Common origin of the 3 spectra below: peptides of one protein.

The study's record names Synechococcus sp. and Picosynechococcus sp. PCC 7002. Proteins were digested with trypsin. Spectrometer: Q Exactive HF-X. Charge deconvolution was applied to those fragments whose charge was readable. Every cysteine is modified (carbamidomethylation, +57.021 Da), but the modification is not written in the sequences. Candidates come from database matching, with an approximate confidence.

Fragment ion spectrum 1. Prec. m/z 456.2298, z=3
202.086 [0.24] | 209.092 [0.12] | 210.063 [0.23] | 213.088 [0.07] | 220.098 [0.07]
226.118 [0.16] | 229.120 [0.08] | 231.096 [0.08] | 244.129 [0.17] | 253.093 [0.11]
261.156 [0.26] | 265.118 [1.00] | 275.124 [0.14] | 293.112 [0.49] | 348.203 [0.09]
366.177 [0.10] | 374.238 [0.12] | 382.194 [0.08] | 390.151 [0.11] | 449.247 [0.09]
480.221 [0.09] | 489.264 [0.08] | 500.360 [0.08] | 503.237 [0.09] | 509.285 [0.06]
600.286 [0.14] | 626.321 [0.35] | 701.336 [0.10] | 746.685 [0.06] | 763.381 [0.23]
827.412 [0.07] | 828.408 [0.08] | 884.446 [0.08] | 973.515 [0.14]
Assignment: YETPLHHDINK (0.99)
Marked peaks:
  213.088 internal ET-18
  231.096 internal ET
  244.129 y2-17
  253.093 internal HD
  261.156 y2
  265.118 a2
  275.124 internal HH
  293.112 b2
  348.203 internal PLH
  366.177 internal HDI
  374.238 y3
  382.194 y6^2+
  390.151 internal HHD
  449.247 internal TPLH
  480.221 internal HDIN
  489.264 y4
  503.237 internal LHHD
  600.286 internal PLHHD
  626.321 y5
  763.381 y6
  973.515 y8

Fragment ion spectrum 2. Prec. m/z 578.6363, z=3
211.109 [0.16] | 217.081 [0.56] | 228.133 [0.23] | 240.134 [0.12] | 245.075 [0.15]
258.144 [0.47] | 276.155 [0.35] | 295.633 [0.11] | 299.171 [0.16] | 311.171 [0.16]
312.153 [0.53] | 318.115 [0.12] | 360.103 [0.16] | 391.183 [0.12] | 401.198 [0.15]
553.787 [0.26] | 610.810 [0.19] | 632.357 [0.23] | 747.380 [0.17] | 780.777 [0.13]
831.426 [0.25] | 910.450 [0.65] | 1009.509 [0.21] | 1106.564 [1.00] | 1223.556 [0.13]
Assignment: DTIALNPVYDKLDEK (0.99)
Marked peaks:
  217.081 b2
  228.133 internal LN
  245.075 internal DE
  258.144 y2-18
  276.155 y2
  299.171 internal ALN
  311.171 internal NPV
  312.153 b3-18
  391.183 y3
  401.198 b4
  553.787 y9^2+
  610.810 y10^2+
  632.357 y5
  747.380 y6
  910.450 y7
  1009.509 y8
  1106.564 y9

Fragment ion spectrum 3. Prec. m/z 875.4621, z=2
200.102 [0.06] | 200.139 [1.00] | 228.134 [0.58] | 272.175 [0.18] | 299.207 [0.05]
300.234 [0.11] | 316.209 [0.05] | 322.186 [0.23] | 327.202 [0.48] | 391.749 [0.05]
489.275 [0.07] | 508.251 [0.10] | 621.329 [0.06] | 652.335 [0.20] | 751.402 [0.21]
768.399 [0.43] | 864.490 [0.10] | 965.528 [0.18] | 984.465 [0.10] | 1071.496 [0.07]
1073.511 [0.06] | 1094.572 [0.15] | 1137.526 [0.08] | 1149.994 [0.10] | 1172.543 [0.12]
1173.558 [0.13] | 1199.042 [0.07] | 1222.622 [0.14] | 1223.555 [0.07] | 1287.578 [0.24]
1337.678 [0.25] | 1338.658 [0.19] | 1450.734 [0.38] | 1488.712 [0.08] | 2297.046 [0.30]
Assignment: LWLDQETIVYTVNR (0.99)
Marked peaks:
  272.175 a2
  489.275 y4
  652.335 y5
  751.402 y6
  864.490 y7
  965.528 y8
  1094.572 y9
  1222.622 y10
  1337.678 y11
  1450.734 y12

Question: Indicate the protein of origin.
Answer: Carboxyl-terminal-processing protease (ctpA, P42784, Picosynechococcus sp.).

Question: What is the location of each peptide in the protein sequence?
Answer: DTIALNPVYDKLDEK (197-211), LWLDQETIVYTVNR (268-281), YETPLHHDINK (357-367).

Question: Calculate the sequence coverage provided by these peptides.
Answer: 10% (40 of 414 residues).